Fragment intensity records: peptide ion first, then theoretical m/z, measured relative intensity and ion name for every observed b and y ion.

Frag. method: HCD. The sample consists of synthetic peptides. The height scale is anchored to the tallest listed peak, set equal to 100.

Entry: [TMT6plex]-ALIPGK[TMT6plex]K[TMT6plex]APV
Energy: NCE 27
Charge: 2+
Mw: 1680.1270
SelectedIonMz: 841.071
215.139 : 1 <y(2)+>
301.207 : 10 <b(1)+>
414.291 : 30 <b(2)+>
527.375 : 100 <b(3)+>
577.887 : 41 <y(7)++>
634.429 : 7 <y(8)++>
643.434 : 2 <y(4)+>
690.971 : 8 <y(9)++>
698.486 : 18 <b(7)++>
734.005 : 84 <b(8)++>
782.531 : 2 <b(9)++>
1038.708 : 3 <b(6)+>
1057.713 : 2 <y(6)+>
1154.766 : 71 <y(7)+>
1267.850 : 7 <y(8)+>
1380.934 : 3 <y(9)+>

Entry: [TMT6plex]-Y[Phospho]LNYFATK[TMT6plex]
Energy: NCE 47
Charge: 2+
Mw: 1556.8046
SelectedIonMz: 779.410
376.276 : 36 <y(1)+>
473.200 : 100 <b(1)+>
477.323 : 28 <y(2)+>
548.361 : 21 <y(3)+>
586.284 : 22 <b(2)+>
695.429 : 13 <y(4)+>
700.327 : 58 <b(3)+>
858.492 : 4 <y(5)+>
863.390 : 14 <b(4)+>
1010.459 : 6 <b(5)+>
1081.496 : 2 <b(6)+>
1085.619 : 2 <y(7)+>

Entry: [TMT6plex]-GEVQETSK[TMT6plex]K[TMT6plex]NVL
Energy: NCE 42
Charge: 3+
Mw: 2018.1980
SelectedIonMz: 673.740
132.102 : 1 <y(1)+>
231.170 : 22 <y(2)+>
287.192 : 28 <b(1)+>
416.234 : 100 <b(2)+>
515.303 : 45 <b(3)+>
530.368 : 6 <y(5)++>
573.884 : 8 <y(6)++>
624.408 : 16 <y(7)++>
643.361 : 35 <b(4)+>
659.374 : 14 <b(8)++>
688.929 : 5 <y(8)++>
702.471 : 20 <y(4)+>
752.959 : 9 <y(9)++>
772.404 : 29 <b(5)+>
802.493 : 12 <y(10)++>
867.014 : 13 <y(11)++>
873.452 : 10 <b(6)+>
960.484 : 6 <b(7)+>
1059.729 : 2 <y(5)+>
1146.761 : 5 <y(6)+>
1247.809 : 5 <y(7)+>
1376.851 : 2 <y(8)+>
1504.910 : 2 <y(9)+>

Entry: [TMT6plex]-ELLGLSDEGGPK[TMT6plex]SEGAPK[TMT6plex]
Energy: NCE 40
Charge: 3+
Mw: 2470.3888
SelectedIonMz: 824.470
359.213 : 89 <b(1)+>
376.276 : 30 <y(1)+>
472.297 : 65 <b(2)+>
473.328 : 100 <y(2)+>
544.366 : 9 <y(3)+>
585.381 : 36 <b(3)+>
587.863 : 1 <y(7)++>
601.387 : 27 <y(4)+>
636.390 : 14 <y(8)++>
642.402 : 39 <b(4)+>
664.901 : 7 <y(9)++>
693.411 : 17 <y(10)++>
730.430 : 9 <y(5)+>
755.486 : 17 <b(5)+>
757.933 : 16 <y(11)++>
815.446 : 4 <y(12)++>
817.462 : 20 <y(6)+>
827.974 : 5 <b(12)++>
842.518 : 9 <b(6)+>
858.962 : 7 <y(13)++>
871.490 : 3 <b(13)++>
915.504 : 5 <y(14)++>
936.012 : 6 <b(14)++>
944.015 : 12 <y(15)++>
957.545 : 37 <b(7)+>
964.522 : 7 <b(15)++>
1000.041 : 5 <b(16)++>
1000.557 : 12 <y(16)++>
1057.099 : 3 <y(17)++>
1086.588 : 11 <b(8)+>
1143.609 : 9 <b(9)+>
1200.631 : 11 <b(10)+>
1271.772 : 2 <y(8)+>
1385.815 : 3 <y(10)+>
1716.917 : 2 <y(13)+>

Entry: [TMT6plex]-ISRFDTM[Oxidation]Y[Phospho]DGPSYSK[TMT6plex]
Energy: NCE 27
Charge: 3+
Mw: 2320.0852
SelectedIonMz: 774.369
293.697 : 5 <b(3)++>
343.254 : 5 <b(1)+>
367.232 : 5 <b(4)++>
376.276 : 15 <y(1)+>
405.732 : 8 <y(5)++>
424.745 : 66 <b(5)++>
434.242 : 4 <y(6)++>
463.308 : 21 <y(2)+>
475.269 : 7 <b(6)++>
548.787 : 7 <b(7)++>
626.371 : 12 <y(3)+>
670.301 : 6 <b(8)++>
713.403 : 7 <y(4)+>
727.815 : 100 <b(9)++>
756.326 : 21 <b(10)++>
810.456 : 15 <y(5)+>
867.477 : 60 <y(6)+>
982.504 : 4 <y(7)+>
989.926 : 2 <y(14)++>
1473.617 : 6 <y(10)+>

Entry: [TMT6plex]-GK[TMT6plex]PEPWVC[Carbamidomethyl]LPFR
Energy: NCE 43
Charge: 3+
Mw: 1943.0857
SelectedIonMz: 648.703
175.119 : 66 <y(1)+>
287.192 : 24 <b(1)+>
322.187 : 6 <y(2)+>
322.728 : 37 <b(2)++>
371.255 : 5 <b(3)++>
419.240 : 45 <y(3)+>
435.776 : 100 <b(4)++>
484.302 : 47 <b(5)++>
532.324 : 16 <y(4)+>
577.342 : 88 <b(6)++>
626.876 : 41 <b(7)++>
644.450 : 14 <b(2)+>
692.355 : 31 <y(5)+>
706.892 : 13 <b(8)++>
763.434 : 3 <b(9)++>
791.423 : 24 <y(6)+>
829.458 : 2 <y(11)++>
870.545 : 9 <b(4)+>
885.494 : 4 <b(11)++>
977.503 : 13 <y(7)+>
1074.555 : 42 <y(8)+>
1153.677 : 3 <b(6)+>
1203.598 : 3 <y(9)+>
1300.651 : 21 <y(10)+>

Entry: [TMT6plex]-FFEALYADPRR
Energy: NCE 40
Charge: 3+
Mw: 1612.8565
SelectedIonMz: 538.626
175.119 : 22 <y(1)+>
214.640 : 100 <y(3)++>
377.239 : 9 <b(1)+>
389.204 : 2 <y(6)++>
428.273 : 16 <y(3)+>
481.264 : 1 <y(8)++>
524.307 : 8 <b(2)+>
614.337 : 1 <y(5)+>
653.350 : 18 <b(3)+>
724.387 : 18 <b(4)+>
777.400 : 1 <y(6)+>
837.471 : 6 <b(5)+>
1000.534 : 1 <b(6)+>
1186.598 : 3 <b(8)+>

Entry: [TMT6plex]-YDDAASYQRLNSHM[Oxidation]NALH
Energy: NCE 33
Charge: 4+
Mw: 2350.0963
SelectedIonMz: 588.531
156.077 : 100 <y(1)+>
269.161 : 9 <y(2)+>
340.198 : 3 <y(3)+>
393.234 : 5 <b(1)+>
454.241 : 4 <y(4)+>
508.260 : 15 <b(2)+>
601.276 : 3 <y(5)+>
623.287 : 54 <b(3)+>
633.295 : 4 <b(14)+++>
650.312 : 13 <b(9)++>
671.309 : 6 <b(15)+++>
694.325 : 26 <b(4)+>
694.988 : 2 <b(16)+++>
706.854 : 2 <b(10)++>
750.362 : 2 <y(12)++>
763.875 : 9 <b(11)++>
765.362 : 9 <b(5)+>
807.391 : 13 <b(12)++>
852.394 : 3 <b(6)+>
875.921 : 3 <b(13)++>

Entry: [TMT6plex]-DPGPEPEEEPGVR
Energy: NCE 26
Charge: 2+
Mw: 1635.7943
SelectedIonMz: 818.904
175.119 : 13 <y(1)+>
345.197 : 100 <b(1)+>
428.262 : 46 <y(4)+>
442.250 : 3 <b(2)+>
456.725 : 2 <y(8)++>
499.271 : 7 <b(3)+>
557.304 : 12 <y(5)+>
569.772 : 3 <y(10)++>
598.283 : 1 <y(11)++>
646.810 : 22 <y(12)++>
686.347 : 8 <y(6)+>
725.367 : 20 <b(5)+>

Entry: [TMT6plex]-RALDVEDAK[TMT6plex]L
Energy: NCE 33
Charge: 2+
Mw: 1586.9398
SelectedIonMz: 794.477
386.271 : 20 <b(1)+>
457.308 : 4 <b(2)+>
489.360 : 8 <y(2)+>
514.782 : 4 <b(7)++>
560.397 : 100 <y(3)+>
570.393 : 7 <b(3)+>
675.424 : 14 <y(4)+>
685.419 : 99 <b(4)+>
728.930 : 44 <b(9)++>
784.488 : 3 <b(5)+>
804.466 : 6 <y(5)+>
903.535 : 72 <y(6)+>
913.530 : 13 <b(6)+>
1018.562 : 7 <y(7)+>
1028.557 : 75 <b(7)+>
1099.594 : 4 <b(8)+>
1131.646 : 4 <y(8)+>
1202.683 : 15 <y(9)+>

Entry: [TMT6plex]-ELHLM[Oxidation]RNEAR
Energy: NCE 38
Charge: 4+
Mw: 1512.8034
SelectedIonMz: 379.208
175.119 : 22 <y(1)+>
246.156 : 36 <y(2)+>
305.182 : 13 <b(3)++>
323.175 : 5 <y(5)++>
348.179 : 1 <y(8)+++>
359.213 : 100 <b(1)+>
361.724 : 3 <b(4)++>
375.199 : 5 <y(3)+>
396.693 : 1 <y(6)++>
453.235 : 3 <y(7)++>
472.297 : 59 <b(2)+>
489.242 : 11 <y(4)+>
609.356 : 9 <b(3)+>

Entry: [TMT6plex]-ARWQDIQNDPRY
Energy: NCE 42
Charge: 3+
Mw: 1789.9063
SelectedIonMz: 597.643
182.081 : 2 <y(1)+>
229.158 : 7 <b(2)++>
301.207 : 3 <b(1)+>
338.182 : 4 <y(2)+>
386.227 : 5 <b(4)++>
435.235 : 100 <y(3)+>
443.740 : 62 <b(5)++>
457.308 : 3 <b(2)+>
500.282 : 4 <b(6)++>
564.312 : 13 <b(7)++>
621.333 : 9 <b(8)++>
643.388 : 6 <b(3)+>
678.847 : 16 <b(9)++>
771.446 : 3 <b(4)+>
886.473 : 22 <b(5)+>
999.557 : 4 <b(6)+>

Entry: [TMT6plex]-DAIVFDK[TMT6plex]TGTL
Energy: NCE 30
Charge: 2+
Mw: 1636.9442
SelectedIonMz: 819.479
345.197 : 79 <b(1)+>
416.234 : 58 <b(2)+>
529.318 : 95 <b(3)+>
624.374 : 45 <b(7)++>
628.387 : 57 <b(4)+>
674.897 : 38 <b(8)++>
703.408 : 29 <b(9)++>
748.477 : 100 <y(5)+>
753.932 : 51 <b(10)++>
775.455 : 26 <b(5)+>
863.504 : 28 <y(6)+>
890.482 : 83 <b(6)+>
1010.572 : 48 <y(7)+>
1109.640 : 37 <y(8)+>
1222.724 : 17 <y(9)+>
1293.762 : 23 <y(10)+>